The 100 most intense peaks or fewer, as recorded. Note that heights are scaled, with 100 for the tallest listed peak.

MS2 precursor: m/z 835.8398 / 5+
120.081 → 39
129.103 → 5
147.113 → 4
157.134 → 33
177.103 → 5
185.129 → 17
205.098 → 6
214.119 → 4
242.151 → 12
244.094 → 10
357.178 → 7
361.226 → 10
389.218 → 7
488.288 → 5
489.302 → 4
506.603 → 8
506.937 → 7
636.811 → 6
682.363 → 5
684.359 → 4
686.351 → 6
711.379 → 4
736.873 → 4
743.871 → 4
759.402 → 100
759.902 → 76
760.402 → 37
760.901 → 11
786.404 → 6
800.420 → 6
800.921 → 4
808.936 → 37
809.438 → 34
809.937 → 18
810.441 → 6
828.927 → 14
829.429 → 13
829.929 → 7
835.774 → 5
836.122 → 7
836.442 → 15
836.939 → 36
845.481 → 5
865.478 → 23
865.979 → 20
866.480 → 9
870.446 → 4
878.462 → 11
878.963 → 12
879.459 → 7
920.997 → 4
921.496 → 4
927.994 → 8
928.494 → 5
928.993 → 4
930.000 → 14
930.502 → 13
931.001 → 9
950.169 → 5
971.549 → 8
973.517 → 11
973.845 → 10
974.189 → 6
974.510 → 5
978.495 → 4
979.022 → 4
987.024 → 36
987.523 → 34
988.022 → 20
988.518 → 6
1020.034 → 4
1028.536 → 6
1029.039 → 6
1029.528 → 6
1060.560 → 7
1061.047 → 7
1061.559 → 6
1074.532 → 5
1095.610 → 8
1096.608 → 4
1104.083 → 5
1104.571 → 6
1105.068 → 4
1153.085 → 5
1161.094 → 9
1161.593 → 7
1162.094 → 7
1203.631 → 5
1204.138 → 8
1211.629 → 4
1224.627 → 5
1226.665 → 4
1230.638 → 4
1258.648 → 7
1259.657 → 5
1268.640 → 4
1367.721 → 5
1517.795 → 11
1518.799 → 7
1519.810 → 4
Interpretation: ALGFVDQELERPMIGVVNSFNEIVPGHMHLNEITAAVK
Chance of being right: 0.99
Modifications: none
Elemental formula: C186H296N50O55S2
Calculated monoisotopic mass: 4174.1344 Da
Mass error: +6.8 ppm
Share of listed intensity explained: 81%
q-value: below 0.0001
Protein match: Dihydroxy-acid dehydratase (ilvD, A0A1M6E5L9)
Precursor neutral mass: 4174.163 Da
Order not shown by the fragments: A1-L2, D6-L9, E10-R11, P12-M13, P25-G26, H29-L30, N31-I33, T34-V37
Explained peaks:
759.402  y14^2+
759.902  y14^2+ isotope
120.081  imm(F)
760.402  y14^2+ 2nd isotope
808.936  y15^2+
987.024  y18^2+
987.523  y18^2+ isotope
809.438  y15^2+ isotope
157.134  a2
865.478  y16^2+
865.979  y16^2+ isotope
988.022  y18^2+ 2nd isotope
809.937  y15^2+ 2nd isotope
185.129  b2
828.927  b15^2+
930.000  y17^2+
829.429  b15^2+ isotope
930.502  y17^2+ isotope
878.963  b16^2+ isotope
242.151  b3
760.901  y14^2+ 3rd isotope
878.462  b16^2+
973.517  b9
1517.795  y14
244.094  internal-DQ
361.226  a4
931.001  y17^2+ 2nd isotope
866.480  y16^2+ 2nd isotope
1161.094  y21^2+
506.603  y14^3+
927.994  b17^2+
1095.610  y10
389.218  b4
1060.560  y19^2+
1258.648  b11
1518.799  y14 isotope
1161.593  y21^2+ isotope
357.178  internal-NEI
1162.094  y21^2+ 2nd isotope
829.929  b15^2+ 2nd isotope
506.937  y14^3+ isotope
879.459  b16^2+ 2nd isotope
988.518  y18^2+ 3rd isotope
1029.039  b19^2+ isotope
1028.536  b19^2+
205.098  internal-GF
800.420  b14^2+
810.441  y15^2+ 3rd isotope
177.103  internal-GF-CO
488.288  b5
928.494  b17^2+ isotope
1104.083  y20^2+
682.363  y12^2+
845.481  y8
1259.657  b11 isotope
129.103  y1-H2O
1226.665  y11
489.302  y5
1096.608  y10 isotope
1519.810  y14 2nd isotope
743.871  b13^2+
920.997  y17-H2O^2+
921.496  y17-H2O^2+ isotope
800.921  b14^2+ isotope
147.113  y1
978.495  y18-NH3^2+
928.993  b17^2+ 2nd isotope
214.119  internal-VN

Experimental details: Source species: Desulfofundulus sp. TPOSR. Conditions of this sample: strain: TPOSR (DSM 110707); genome: GCF_011393055.1; material: cells; treatment: lactate (20 mM) as electron donor; time: mid-exponential phase. Digest: trypsin. Acquired on Orbitrap Exploris 480 with HCD.